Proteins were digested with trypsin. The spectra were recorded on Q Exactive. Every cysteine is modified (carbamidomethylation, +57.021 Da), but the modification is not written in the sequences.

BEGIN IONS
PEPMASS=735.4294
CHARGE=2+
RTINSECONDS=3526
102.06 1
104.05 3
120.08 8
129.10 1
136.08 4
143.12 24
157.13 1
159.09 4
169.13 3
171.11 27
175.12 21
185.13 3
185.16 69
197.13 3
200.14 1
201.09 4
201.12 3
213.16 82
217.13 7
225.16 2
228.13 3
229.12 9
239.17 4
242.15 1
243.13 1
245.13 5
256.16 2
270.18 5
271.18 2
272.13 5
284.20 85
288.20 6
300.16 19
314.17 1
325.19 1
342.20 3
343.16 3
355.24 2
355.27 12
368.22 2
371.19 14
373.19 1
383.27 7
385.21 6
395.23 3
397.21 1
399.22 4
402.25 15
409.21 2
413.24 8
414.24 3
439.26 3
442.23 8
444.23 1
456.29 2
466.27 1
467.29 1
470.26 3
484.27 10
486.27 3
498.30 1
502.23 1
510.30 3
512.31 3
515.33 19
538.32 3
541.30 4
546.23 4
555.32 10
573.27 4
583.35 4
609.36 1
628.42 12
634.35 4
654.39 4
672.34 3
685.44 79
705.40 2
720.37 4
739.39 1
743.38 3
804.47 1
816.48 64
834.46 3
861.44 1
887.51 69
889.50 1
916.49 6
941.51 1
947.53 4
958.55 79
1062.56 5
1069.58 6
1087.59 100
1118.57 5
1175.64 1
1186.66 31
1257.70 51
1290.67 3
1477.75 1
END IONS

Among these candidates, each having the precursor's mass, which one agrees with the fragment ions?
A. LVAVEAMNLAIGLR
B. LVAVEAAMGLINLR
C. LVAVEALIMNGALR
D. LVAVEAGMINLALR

B - LVAVEAAMGLINLR. The b and y ion matches total 13 for A, 17 for B, 12 for C and 12 for D.

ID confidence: very strong
Fragment ions: y1 at 175.12, y2 at 288.20, y3 at 402.25, y4 at 515.33, y5 at 628.42, y6 at 685.44, y7 at 816.48, y8 at 887.51, y9 at 958.55, y10 at 1087.59, y11 at 1186.66, y12 at 1257.70, b2 at 213.16, b3 at 284.20, b4 at 383.27, b5 at 512.31, b7 at 654.39, y2-NH3 at 271.18, y4-NH3 at 498.30, y10-H2O at 1069.58, a2 at 185.16, a4 at 355.27, internal VA-CO at 143.12, internal VA at 171.11, internal IN-CO at 200.14, internal EA at 201.09, internal VE-CO at 201.12, internal IN at 228.13, internal VE at 229.12, internal VAV at 270.18, internal EAA at 272.13, internal AVE at 300.16, internal AVEA at 371.19, internal AMGL at 373.19, internal VAVE at 399.22, E immonium at 102.06, M immonium at 104.05